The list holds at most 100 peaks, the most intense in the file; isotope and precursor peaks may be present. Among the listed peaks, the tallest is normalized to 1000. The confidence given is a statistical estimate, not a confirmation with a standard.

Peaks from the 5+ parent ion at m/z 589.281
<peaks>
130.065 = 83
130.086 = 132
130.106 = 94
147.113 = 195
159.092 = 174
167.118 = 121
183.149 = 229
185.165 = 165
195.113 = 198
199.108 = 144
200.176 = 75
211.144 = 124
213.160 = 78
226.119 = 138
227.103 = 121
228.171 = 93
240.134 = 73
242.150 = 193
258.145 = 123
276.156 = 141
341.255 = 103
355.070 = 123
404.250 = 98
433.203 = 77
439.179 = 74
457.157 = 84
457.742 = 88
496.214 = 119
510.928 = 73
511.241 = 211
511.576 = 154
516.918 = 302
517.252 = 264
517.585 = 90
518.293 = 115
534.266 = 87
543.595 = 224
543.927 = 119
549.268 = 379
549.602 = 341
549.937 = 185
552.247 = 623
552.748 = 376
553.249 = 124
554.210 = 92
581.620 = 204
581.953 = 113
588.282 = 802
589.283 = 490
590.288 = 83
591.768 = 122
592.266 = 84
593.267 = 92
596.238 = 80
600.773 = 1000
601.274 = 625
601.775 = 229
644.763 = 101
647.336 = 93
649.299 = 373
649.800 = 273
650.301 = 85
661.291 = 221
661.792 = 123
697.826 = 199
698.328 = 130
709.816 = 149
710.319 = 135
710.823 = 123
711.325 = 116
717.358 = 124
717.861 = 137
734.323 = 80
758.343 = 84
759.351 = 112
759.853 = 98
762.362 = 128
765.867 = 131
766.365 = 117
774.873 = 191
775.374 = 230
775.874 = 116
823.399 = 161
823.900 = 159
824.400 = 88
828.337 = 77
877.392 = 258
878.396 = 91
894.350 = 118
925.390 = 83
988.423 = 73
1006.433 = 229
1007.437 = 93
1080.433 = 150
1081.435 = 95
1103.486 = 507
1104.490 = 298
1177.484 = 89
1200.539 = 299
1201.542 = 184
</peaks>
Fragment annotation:
| m/z | ion |
|---|---|
| 147.113 | y1 +K |
| 276.156 | y2 +E |
| 404.250 | y3 +K |
| 518.293 | y4 +N |
| 647.336 | y5 +E |
| 762.362 | y6 +D |
| 877.392 | y7 +D |
| 1006.433 | y8 +E |
| 1103.486 | y9 +P |
| 552.247 | y9 2+ |
| 1200.539 | y10 +P |
| 600.773 | y10 2+ |
| 649.299 | y11 2+ +P |
| 433.203 | y11 3+ |
| 697.826 | y12 2+ +P |
| 228.171 | b2 +KV |
| 341.255 | b3 +I |
| 717.358 | b11 2+ |
| 774.873 | b12 2+ +D |
| 516.918 | b12 3+ |
| 823.399 | b13 2+ +P |
| 549.268 | b13 3+ |
| 581.620 | b14 3+ +P |
| 130.086 | y1-NH3 |
| 258.145 | y2-H2O |
| 988.423 | y8-H2O |
| 591.768 | y10-H2O 2+ |
| 211.144 | b2-NH3 |
| 765.867 | b12-H2O 2+ |
| 200.176 | a2 |
| 589.283 | precursor 5+ |
| 167.118 | internal PP-CO |
| 185.165 | internal VI-CO |
| 195.113 | internal PP |
| 199.108 | internal PE-CO |
| 213.160 | internal VI |
| 227.103 | internal PE |
| 242.150 | internal IQ |
| 457.157 | internal PEDD |
| 496.214 | internal HKDD |
| 554.210 | internal PPEDD |
| 159.092 | Imm-W |
| 517.252 | b12 3+ isotope |
| 517.585 | b12 3+ 2nd isotope |
| 549.602 | b13 3+ isotope |
| 549.937 | b13 3+ 2nd isotope |
| 552.748 | y9 2+ isotope |
| 553.249 | y9 2+ 2nd isotope |
| 581.953 | b14 3+ isotope |
| 592.266 | y10-H2O 2+ isotope |
| 601.274 | y10 2+ isotope |
| 601.775 | y10 2+ 2nd isotope |
| 649.800 | y11 2+ isotope |
| 650.301 | y11 2+ 2nd isotope |
| 698.328 | y12 2+ isotope |
| 717.861 | b11 2+ isotope |
| 766.365 | b12-H2O 2+ isotope |
| 775.374 | b12 2+ isotope |
| 775.874 | b12 2+ 2nd isotope |
| 823.900 | b13 2+ isotope |
| 824.400 | b13 2+ 2nd isotope |
| 878.396 | y7 isotope |
| 1007.437 | y8 isotope |
| 1104.490 | y9 isotope |
| 1201.542 | y10 isotope |
Peptide matches: {"KVIQWC(cam)THHKDDPPPPEDDENKEK": 0.99}
Molecular formula: C127H192N36O43S; Calculated mass: 2941.3665 Da; Intensity explained: 73%; Source protein: S-phase kinase-associated protein 1 (SKP1, P63208); Protein positions: 57-80; Taxon: Homo sapiens

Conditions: Sample origin: Homo sapiens. Recorded for this sample: clinical group: histologically normal; time: fetal; material: ovary; extract: SDS-PAGE gel protein fractionation; method: gel fractionation, LTQ Orbitrap Velos; fraction: 22. The peptides come from proteins digested with trypsin. Fragmented using HCD.